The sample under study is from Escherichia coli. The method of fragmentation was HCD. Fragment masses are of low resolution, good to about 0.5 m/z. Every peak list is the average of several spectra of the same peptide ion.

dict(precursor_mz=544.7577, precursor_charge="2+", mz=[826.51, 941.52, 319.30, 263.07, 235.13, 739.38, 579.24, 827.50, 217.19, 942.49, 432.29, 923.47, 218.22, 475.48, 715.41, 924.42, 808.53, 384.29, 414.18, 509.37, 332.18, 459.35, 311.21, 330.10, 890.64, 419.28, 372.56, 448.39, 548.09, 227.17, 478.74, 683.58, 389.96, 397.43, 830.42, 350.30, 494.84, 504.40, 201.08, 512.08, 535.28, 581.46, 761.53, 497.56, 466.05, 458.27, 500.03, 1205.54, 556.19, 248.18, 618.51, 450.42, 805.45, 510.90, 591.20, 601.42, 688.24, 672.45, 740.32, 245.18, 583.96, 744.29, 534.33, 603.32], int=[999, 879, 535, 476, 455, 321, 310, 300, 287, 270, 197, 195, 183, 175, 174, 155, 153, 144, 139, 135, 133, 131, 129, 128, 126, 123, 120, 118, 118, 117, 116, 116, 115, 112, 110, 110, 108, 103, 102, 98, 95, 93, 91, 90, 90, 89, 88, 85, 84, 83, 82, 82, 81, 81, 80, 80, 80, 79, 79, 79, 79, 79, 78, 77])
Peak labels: y2 +AK (218.22); y3 +T (319.30); y4 +L (432.29); y5 +F (579.24); y6 +C(cam) (739.38); y7 +S (826.51); y8 +D (941.52); b2 +FD (263.07); b3 +S (350.30); y8-H2O (923.47); b2-H2O (245.18); b3-H2O (332.18); a2 (235.13); y6 iso1 (740.32); y7 iso1 (827.50)
Candidates, best first:
  FDSC(cam)FLTAK (almost certain, 99%)
Modifications: carbamidomethylation on C4
Formula: C49H73N11O15S
Explained intensity: 49%
Protein match: Uncharacterized oxidoreductase YhhX (yhhX, P46853)
Location: 127-135
Organism: Escherichia coli
Order not fixed by the main ion series: A8-K9